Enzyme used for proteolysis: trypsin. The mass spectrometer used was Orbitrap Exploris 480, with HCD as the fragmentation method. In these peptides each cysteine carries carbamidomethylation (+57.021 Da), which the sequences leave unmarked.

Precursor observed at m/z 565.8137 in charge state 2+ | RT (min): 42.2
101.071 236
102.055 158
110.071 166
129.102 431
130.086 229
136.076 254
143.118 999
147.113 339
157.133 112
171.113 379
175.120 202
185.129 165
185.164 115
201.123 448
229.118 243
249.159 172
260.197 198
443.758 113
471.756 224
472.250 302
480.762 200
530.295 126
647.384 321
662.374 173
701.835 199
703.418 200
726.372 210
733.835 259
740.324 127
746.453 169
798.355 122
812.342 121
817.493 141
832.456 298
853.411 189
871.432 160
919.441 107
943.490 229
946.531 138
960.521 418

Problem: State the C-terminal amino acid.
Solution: Lysine, i.e. K.

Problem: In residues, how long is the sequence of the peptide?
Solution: It contains 9 residues.

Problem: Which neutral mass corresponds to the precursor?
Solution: M = (m/z − 1.00728) × 2 = 1129.613 Da.

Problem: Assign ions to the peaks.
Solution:
  147.113 y1
  260.197 y2
  703.418 y5
  832.456 y6
  960.521 y7
  480.762 y7²⁺
  530.295 y8²⁺
  171.113 b2
  871.432 b7
  129.102 y1-H2O
  130.086 y1-NH3
  943.490 y7-NH3
  471.756 y7-H2O²⁺
  472.250 y7-NH3²⁺
  143.118 a2
  101.071 immonium Q
  102.055 immonium E

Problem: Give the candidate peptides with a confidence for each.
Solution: AVQEWKEIK
Reliability: 99%

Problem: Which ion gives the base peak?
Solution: mz=143.118; ion=a2; description=the first 2 residues (AV), charge 1+, minus CO

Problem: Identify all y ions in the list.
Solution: y1, y2, y5, y6, y7 and y8.